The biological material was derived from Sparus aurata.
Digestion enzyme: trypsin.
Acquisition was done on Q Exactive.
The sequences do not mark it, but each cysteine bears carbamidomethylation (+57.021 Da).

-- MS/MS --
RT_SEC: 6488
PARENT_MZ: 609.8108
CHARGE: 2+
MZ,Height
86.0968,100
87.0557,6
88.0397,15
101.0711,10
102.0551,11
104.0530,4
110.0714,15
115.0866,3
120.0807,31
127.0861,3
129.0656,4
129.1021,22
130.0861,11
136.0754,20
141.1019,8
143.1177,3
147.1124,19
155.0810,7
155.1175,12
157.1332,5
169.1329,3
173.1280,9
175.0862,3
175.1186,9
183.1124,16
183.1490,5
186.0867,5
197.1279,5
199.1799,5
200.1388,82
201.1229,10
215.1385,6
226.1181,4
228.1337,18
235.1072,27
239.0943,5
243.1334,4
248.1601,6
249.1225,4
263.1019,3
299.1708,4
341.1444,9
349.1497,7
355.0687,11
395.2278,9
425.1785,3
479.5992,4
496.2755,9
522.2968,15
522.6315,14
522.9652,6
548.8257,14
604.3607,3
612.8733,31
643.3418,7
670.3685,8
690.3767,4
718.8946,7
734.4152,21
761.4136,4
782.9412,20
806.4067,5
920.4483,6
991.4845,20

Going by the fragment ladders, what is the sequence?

The precursor at m/z 609.8108, charge 2+, has a neutral mass of 1217.607 Da.

We read the y series from the C-terminus, starting from water plus a proton (19.018):
y1 147.1124: +128.0946 = K
y2 248.1601: +101.0477 = T
y3 395.2278: +147.0677 = F
y4 496.2755: +101.0477 = T
y5 643.3418: +147.0663 = F
y6 806.4067: +163.0649 = Y
y7 920.4483: +114.0416 = N
y8 991.4845: +71.0362 = A
From the last y ion to the intact peptide (MH+): 227.13 = perhaps A + R, or L/I + N, or Q + V (order unknown)

The b series goes from the N-terminus, and its starting value is a proton (1.007):
b2 228.1337: +227.1264 = perhaps A + R, or L/I + N, or Q + V (order unknown)
b3 299.1708: +71.0371 = A

So far the sequence reads [gap 227.1264]ANYFTFTK, with masses in place of the unread parts.

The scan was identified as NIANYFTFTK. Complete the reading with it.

- NI: calculated 227.127, observed 227.1264
Its calculated mass is 1217.608 Da, and the precursor gives 1217.607.

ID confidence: 0.99
Labelled peaks: 86.0968: imm. L/I, 87.0557: a1, 120.0807: imm. F, 129.1021: y1-18, 130.0861: y1-17, 136.0754: imm. Y, 147.1124: y1, 186.0867: internal AN, 200.1388: a2, 228.1337: b2, 248.1601: y2, 249.1225: internal FT, 299.1708: b3, 349.1497: internal ANY, 395.2278: y3, 425.1785: internal NYF, 496.2755: y4, 643.3418: y5, 806.4067: y6, 920.4483: y7, 991.4845: y8